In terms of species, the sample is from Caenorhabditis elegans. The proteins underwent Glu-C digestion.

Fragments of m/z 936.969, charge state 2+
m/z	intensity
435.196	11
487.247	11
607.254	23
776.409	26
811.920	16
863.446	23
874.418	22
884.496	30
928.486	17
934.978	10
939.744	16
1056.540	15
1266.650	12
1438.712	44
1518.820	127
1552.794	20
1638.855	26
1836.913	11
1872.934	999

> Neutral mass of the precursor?
Subtract 1.00728 from the m/z and multiply the result by 2: 1871.923 Da.

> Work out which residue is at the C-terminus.
That is glutamate (E).

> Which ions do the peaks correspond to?
1872.934 [precursor], 1438.712 [b15], 884.496 [b9], 776.409 [b16++], 1638.855 [b17], 863.446 [b18++], 607.254 [y6], 874.418 [y9], 1056.540 [b11], 487.247 [b5]

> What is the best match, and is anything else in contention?
1. ITSANIRGADGPLGDLSSE | confident, 99%

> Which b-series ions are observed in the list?
b5, b9, b11, b15, b16, b17 and b18.